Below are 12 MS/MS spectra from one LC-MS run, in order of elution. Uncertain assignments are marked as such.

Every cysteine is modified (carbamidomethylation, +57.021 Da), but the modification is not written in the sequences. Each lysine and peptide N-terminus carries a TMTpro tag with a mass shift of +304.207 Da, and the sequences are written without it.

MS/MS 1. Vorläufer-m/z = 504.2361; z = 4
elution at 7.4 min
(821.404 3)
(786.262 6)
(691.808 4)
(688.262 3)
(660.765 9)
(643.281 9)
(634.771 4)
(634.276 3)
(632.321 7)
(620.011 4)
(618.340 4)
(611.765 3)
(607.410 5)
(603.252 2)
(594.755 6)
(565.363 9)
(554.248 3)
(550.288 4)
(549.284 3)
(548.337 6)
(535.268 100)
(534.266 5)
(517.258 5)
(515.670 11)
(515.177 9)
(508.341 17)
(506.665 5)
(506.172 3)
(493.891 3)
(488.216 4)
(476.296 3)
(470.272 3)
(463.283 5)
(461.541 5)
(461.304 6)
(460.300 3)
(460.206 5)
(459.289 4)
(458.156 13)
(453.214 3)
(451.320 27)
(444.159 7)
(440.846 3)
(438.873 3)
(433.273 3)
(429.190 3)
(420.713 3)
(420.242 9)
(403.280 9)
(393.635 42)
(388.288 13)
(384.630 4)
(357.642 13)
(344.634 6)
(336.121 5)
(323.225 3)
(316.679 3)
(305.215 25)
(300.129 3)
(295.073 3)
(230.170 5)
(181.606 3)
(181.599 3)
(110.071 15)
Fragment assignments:
305.215	intact tag
420.242	b1+
451.320	y1+
517.258	b2-H2O+
535.268	b2+
548.337	y2-NH3+
565.363	y2+
594.755	y7++
632.321	b3+
634.276	y8-H2O++
634.771	y8-NH3++
643.281	y8++
691.808	y9++
What it could be:
- DDPPPPEDDENK, carrying a calcium ion in place of two protons (+37.947 Da) at an undetermined site, probability 0.90

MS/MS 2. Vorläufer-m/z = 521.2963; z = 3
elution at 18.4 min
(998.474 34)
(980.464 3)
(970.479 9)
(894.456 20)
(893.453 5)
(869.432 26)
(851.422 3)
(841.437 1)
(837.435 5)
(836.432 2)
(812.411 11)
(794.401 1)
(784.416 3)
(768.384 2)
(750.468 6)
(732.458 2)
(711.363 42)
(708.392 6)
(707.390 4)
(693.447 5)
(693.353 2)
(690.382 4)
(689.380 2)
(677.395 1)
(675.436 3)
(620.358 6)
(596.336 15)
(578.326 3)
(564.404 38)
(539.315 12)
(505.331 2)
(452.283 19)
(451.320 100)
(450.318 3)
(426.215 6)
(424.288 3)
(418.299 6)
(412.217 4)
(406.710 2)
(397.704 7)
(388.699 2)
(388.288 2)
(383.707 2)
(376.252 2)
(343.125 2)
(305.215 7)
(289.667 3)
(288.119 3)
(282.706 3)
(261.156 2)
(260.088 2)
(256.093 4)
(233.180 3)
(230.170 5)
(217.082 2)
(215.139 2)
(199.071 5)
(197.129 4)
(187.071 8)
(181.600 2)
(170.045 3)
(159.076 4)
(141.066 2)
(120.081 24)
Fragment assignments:
120.081	immonium F
141.066	TG-H2O internal
159.076	TG internal
187.071	GE internal
199.071	DT-H2O internal
217.082	DT internal
260.088	SGD internal
282.706	y2++
288.119	TGE internal
305.215	intact tag
424.288	a1+
451.320	y1+
452.283	b1+
539.315	b2+
564.404	y2+
578.326	b3-H2O+
596.336	b3+
675.436	y3-H2O+
693.353	b4-H2O+
693.447	y3+
711.363	b4+
732.458	y4-H2O+
750.468	y4+
784.416	a5+
794.401	b5-H2O+
812.411	b5+
841.437	a6+
851.422	b6-H2O+
869.432	b6+
970.479	a7+
980.464	b7-H2O+
998.474	b7+
What it could be:
- FSGDTGEIK, probability 0.99

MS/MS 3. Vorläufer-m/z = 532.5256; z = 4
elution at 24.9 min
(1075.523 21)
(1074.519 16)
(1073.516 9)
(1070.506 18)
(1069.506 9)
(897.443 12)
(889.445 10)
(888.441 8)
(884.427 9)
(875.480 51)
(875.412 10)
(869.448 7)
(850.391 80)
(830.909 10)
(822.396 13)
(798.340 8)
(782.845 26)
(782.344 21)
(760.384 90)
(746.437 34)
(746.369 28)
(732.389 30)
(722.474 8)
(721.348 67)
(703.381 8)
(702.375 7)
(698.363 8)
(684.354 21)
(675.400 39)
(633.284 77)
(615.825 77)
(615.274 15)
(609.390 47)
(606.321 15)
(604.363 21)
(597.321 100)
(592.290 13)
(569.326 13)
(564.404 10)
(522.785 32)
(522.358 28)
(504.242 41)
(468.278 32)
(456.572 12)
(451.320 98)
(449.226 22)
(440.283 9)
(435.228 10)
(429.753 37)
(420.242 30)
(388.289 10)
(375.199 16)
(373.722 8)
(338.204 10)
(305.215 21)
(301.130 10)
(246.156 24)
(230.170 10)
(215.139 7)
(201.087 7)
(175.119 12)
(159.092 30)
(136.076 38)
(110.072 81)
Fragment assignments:
110.072	immonium H
136.076	immonium Y
159.092	immonium W
301.130	YH internal
305.215	intact tag
440.283	a1+
449.226	b4++
451.320	y1+
456.572	y9+++
468.278	b1+
522.785	y7++
564.404	y2+
569.326	a2+
597.321	b2+
615.825	y8++
684.354	y9++
732.389	a3+
760.384	b3+
782.344	b10++
782.845	b10++ isotope
869.448	a4+
897.443	b4+
What it could be:
- YEYHWADGTNIK + a sodium ion in place of a proton (+21.982 Da) (site open), probability 0.90

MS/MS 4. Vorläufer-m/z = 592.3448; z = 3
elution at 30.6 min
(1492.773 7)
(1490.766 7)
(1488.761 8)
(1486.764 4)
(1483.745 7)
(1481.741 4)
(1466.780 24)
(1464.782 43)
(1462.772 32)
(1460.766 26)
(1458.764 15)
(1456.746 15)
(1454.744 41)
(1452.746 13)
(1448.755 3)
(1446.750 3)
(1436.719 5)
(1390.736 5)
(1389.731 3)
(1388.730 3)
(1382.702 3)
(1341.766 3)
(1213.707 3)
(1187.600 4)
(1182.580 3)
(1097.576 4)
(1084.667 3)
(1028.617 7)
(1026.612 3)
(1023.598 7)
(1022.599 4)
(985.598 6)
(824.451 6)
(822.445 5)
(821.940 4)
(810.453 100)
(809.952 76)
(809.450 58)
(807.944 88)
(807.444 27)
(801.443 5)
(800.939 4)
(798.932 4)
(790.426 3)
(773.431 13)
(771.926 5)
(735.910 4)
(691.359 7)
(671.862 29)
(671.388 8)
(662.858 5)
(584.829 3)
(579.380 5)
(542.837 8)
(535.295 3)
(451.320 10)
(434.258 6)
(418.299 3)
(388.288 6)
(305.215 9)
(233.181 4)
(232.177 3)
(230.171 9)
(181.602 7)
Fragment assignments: no assignments
What it could be: no reliable match

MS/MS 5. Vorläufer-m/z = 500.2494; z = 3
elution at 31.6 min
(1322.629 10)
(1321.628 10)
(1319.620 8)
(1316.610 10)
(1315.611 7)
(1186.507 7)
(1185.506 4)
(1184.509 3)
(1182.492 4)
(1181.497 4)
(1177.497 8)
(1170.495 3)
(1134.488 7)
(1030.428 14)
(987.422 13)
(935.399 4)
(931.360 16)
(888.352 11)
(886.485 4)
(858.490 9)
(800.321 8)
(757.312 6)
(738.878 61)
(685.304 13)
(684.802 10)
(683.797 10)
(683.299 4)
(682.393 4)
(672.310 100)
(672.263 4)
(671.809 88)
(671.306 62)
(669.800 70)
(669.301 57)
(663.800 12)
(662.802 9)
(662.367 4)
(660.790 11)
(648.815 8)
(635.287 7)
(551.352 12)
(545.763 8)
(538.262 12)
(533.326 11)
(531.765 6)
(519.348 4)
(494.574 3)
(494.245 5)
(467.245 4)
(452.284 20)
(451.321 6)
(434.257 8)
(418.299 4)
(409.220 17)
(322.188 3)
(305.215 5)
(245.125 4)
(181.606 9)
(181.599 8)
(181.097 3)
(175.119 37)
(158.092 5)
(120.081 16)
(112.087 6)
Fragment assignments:
112.087	immonium R-NH3
120.081	immonium F
158.092	y1-NH3+
175.119	y1+
245.125	y2-NH3+
305.215	intact tag
409.220	y3+
452.284	b1+
494.245	precursor-H2O+++
494.574	precursor-NH3+++
551.352	b2+
672.263	y5-NH3+
682.393	b3+
800.321	y6-NH3+
931.360	y7-NH3+
1030.428	y8-NH3+
What it could be:
- FVMQEEFSR with a sodium ion in place of a proton (+21.982 Da) (unlocalised), probability 0.85
- something else, probability 0.15

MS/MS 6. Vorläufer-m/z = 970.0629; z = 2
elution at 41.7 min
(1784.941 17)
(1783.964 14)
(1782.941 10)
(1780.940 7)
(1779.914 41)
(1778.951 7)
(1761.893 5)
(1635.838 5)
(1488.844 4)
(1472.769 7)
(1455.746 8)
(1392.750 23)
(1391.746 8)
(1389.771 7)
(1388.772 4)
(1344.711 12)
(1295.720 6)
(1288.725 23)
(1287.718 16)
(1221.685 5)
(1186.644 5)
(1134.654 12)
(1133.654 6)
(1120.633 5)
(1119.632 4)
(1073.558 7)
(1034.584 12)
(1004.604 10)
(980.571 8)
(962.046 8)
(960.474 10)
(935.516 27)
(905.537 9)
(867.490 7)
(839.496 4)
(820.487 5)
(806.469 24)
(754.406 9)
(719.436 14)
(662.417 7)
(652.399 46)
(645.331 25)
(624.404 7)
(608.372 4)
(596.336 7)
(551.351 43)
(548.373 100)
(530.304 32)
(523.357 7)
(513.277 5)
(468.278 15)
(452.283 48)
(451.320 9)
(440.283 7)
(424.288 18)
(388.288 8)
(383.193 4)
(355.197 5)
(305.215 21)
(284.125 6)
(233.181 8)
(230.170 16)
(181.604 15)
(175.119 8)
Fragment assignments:
284.125	PAD internal
305.215	intact tag
383.193	PADV internal
424.288	a1+
451.320	y1+
452.283	b1+
523.357	a2+
548.373	y2+
551.351	b2+
624.404	a3+
652.399	b3+
662.417	y3+
719.436	y4+
806.469	y5+
820.487	b5+
905.537	y6+
935.516	b6+
1004.604	y7+
1034.584	b7+
1119.632	y8+
1120.633	y8+ isotope
1133.654	b8+
1287.718	y10+
1288.725	y10+ isotope
1388.772	y11+
1391.746	b11+
What it could be:
- FVTPADVVSGNPK, probability 0.99

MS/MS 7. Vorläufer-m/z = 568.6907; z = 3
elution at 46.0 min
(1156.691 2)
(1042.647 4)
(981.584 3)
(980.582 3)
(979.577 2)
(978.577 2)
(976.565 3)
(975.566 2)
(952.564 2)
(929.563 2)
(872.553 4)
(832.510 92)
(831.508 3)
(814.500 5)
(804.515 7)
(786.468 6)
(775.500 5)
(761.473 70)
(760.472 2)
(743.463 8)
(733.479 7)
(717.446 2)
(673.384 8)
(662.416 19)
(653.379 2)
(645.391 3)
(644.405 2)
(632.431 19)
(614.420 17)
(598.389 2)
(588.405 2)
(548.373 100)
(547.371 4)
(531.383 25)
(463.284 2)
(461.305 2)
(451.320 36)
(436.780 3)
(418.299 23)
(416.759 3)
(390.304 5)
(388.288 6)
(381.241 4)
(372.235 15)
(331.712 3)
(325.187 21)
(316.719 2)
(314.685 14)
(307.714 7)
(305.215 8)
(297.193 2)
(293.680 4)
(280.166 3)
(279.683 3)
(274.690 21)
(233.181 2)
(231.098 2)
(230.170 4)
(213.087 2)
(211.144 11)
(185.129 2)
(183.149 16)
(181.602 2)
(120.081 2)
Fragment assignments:
183.149	PL-CO internal
211.144	PL internal
213.087	TE-H2O internal
231.098	TE internal
274.690	y2++
305.215	intact tag
325.187	PLN internal
331.712	y3++
390.304	a1+
418.299	b1+
436.780	y5++
451.320	y1+
531.383	b2+
548.373	y2+
614.420	b3-H2O+
632.431	b3+
644.405	y3-H2O+
645.391	y3-NH3+
662.416	y3+
733.479	a4+
743.463	b4-H2O+
761.473	b4+
775.500	y4+
804.515	a5+
814.500	b5-H2O+
832.510	b5+
872.553	y5+
929.563	b6+
1042.647	b7+
1156.691	b8+
What it could be:
- LLTEAPLNPK, probability 0.99

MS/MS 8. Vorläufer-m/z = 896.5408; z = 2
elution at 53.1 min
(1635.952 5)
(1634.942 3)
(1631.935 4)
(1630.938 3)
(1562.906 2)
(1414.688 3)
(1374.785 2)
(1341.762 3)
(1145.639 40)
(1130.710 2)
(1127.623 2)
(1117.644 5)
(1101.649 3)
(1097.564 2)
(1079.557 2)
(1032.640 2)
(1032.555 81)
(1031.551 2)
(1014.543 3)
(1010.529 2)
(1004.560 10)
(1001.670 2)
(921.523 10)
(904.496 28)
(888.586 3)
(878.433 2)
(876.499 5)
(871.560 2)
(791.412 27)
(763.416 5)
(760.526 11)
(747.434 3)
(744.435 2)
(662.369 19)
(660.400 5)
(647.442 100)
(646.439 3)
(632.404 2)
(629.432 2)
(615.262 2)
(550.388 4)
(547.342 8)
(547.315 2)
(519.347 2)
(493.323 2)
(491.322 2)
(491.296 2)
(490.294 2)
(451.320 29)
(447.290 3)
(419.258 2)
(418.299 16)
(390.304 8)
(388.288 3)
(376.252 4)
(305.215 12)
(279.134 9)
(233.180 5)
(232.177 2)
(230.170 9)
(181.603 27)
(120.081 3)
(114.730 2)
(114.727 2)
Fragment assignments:
305.215	intact tag
390.304	a1+
418.299	b1+
451.320	y1+
519.347	a2+
547.342	b2+
550.388	y2+
629.432	y3-H2O+
647.442	y3+
662.369	b3+
760.526	y4+
763.416	a4+
791.412	b4+
871.560	y5-NH3+
876.499	a5+
888.586	y5+
904.496	b5+
1001.670	y6+
1004.560	a6+
1014.543	b6-H2O+
1032.555	b6+
1117.644	a7+
1127.623	b7-H2O+
1130.710	y7+
1145.639	b7+
1341.762	b9+
1374.785	y9+
What it could be:
- IEDELQIPVK, probability 0.99

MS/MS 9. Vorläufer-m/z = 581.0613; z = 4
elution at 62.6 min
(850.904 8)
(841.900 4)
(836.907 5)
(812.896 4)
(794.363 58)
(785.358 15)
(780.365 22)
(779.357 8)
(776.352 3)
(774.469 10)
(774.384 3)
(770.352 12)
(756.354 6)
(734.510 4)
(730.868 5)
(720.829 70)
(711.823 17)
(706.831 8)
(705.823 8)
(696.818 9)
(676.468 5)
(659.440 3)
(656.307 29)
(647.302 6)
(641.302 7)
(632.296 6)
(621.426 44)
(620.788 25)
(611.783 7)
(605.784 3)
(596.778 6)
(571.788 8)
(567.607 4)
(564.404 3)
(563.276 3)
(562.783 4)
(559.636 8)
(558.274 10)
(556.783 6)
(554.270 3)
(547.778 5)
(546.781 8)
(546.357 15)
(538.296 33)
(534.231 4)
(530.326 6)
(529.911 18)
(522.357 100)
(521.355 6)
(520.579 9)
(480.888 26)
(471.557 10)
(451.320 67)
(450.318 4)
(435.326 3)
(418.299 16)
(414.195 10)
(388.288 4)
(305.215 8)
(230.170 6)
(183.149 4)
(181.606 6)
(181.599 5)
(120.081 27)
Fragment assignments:
120.081	immonium F
305.215	intact tag
418.299	b1+
451.320	y1+
522.357	y2+
546.357	b2+
621.426	y3+
659.440	b3+
730.868	y10++
734.510	y4+
774.384	y11++
774.469	b4+
What it could be:
- LQLDSPEDAEFIVAK with a calcium ion in place of two protons (+37.947 Da); the site is not settled, probability 0.90

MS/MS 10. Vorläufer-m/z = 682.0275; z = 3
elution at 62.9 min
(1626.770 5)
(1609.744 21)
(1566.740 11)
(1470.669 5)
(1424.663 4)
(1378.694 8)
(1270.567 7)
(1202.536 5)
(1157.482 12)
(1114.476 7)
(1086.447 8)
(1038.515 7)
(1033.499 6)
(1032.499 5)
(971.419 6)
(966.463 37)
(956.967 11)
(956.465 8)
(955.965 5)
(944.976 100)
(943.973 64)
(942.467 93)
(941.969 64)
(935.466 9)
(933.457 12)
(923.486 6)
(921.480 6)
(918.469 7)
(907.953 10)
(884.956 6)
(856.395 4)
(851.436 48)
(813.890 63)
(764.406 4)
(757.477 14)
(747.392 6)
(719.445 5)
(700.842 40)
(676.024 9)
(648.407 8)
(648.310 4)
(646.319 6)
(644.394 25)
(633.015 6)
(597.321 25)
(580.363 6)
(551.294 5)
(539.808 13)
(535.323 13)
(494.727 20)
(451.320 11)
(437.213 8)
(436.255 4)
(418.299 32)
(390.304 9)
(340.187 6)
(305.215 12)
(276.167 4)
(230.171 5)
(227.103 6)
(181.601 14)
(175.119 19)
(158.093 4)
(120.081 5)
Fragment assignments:
120.081	immonium F
158.093	y1-NH3+
175.119	y1+
276.167	y2+
305.215	intact tag
340.187	PEL internal
390.304	a1+
418.299	b1+
551.294	y4+
644.394	b3+
648.310	y5-NH3+
676.024	precursor-H2O+++
700.842	y12++
757.477	b4+
764.406	y6+
813.890	y14++
851.436	y7+
966.463	y8+
1086.447	y9-NH3+
1157.482	y10-NH3+
1270.567	y11-NH3+
1609.744	y14-NH3+
1626.770	y14+
What it could be:
- IPELLADDSVNFQTR with a sodium ion in place of a proton (+21.982 Da); the site is not settled, probability 0.90

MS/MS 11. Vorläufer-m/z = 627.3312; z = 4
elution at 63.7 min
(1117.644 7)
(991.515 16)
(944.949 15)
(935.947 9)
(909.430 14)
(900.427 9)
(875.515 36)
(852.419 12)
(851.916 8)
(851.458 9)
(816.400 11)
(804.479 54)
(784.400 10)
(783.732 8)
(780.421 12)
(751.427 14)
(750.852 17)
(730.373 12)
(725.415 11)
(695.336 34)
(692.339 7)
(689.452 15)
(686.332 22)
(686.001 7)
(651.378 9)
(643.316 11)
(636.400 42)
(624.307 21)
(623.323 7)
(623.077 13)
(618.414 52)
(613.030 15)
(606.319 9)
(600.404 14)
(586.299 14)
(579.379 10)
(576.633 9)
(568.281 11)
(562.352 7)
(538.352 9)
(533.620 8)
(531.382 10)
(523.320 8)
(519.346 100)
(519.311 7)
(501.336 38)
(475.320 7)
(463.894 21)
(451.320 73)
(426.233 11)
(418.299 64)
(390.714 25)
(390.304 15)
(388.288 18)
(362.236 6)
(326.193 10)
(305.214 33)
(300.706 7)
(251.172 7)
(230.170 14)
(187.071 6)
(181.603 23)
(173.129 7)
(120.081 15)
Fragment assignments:
120.081	immonium F
187.071	AD internal
305.214	intact tag
390.304	a1+
418.299	b1+
451.320	y1+
501.336	b2-H2O+
519.346	b2+
562.352	y2-NH3+
579.379	y2+
600.404	b3-H2O+
618.414	b3+
623.077	precursor-NH3++++
623.323	precursor-NH3++++ isotope
636.400	y3+
686.332	y9-H2O++
689.452	b4+
695.336	y9++
750.852	y10-H2O++
751.427	y4+
804.479	b5+
816.400	y11++
851.916	y12++
852.419	y12++ isotope
875.515	b6+
900.427	y13-H2O++
909.430	y13++
935.947	y14-H2O++
944.949	y14++
1117.644	b8+
What it could be:
- LTVADALEPVQFEDGQK + a calcium ion in place of two protons (+37.947 Da) (site open), probability 0.90

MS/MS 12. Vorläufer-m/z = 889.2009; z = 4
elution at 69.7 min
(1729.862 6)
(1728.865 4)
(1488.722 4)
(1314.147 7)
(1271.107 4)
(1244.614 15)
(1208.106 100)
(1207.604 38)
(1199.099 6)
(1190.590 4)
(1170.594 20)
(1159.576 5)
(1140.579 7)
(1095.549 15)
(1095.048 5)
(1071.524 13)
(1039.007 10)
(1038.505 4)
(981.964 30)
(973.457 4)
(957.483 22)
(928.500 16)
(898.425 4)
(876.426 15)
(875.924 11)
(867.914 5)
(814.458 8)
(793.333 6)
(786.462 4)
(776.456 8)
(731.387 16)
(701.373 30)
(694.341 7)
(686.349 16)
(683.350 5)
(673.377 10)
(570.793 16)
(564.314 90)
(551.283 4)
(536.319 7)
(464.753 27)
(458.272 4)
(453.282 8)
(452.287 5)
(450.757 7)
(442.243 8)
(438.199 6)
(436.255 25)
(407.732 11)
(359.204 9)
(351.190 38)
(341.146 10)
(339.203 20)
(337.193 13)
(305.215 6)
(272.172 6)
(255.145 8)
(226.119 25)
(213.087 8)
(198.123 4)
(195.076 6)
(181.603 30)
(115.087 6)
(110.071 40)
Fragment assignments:
110.071	immonium H
198.123	PQ-CO internal
213.087	PD internal
226.119	PQ internal
255.145	y2-NH3+
272.172	y2+
305.215	intact tag
339.203	PQL internal
341.146	DPQ internal
351.190	b3++
359.204	y3+
407.732	b4++
436.255	b1+
438.199	PDPQ internal
452.287	PQLI internal
458.272	y4+
464.753	b5++
536.319	a2+
551.283	PDPQL internal
564.314	b2+
570.793	b7++
673.377	a3+
683.350	b9++
686.349	PQLIPD(na) internal
701.373	b3+
731.387	y6+
786.462	a4+
814.458	b4+
928.500	b5+
957.483	y8+
973.457	y17-NH3++
981.964	y17++
1038.505	y18++
1039.007	y18++ isotope
1071.524	y9+
1095.048	y19++
1140.579	b7+
1170.594	y10+
1199.099	y21-NH3++
1207.604	y21++
1208.106	y21++ isotope
1728.865	y15+
1729.862	y15+ isotope
What it could be:
- MQHLNPDPQLIPDQITTDVNPECLVSPR plus a sodium ion in place of a proton (+21.982 Da), site not determined, probability 0.90

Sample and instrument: Sample source (organism): Mus musculus. Recorded for this sample: multiplex: pooled TMTpro-16plex channels of mixed experimental conditions. The digest was prepared with trypsin. MS/MS on Orbitrap Eclipse, fragmentation by HCD.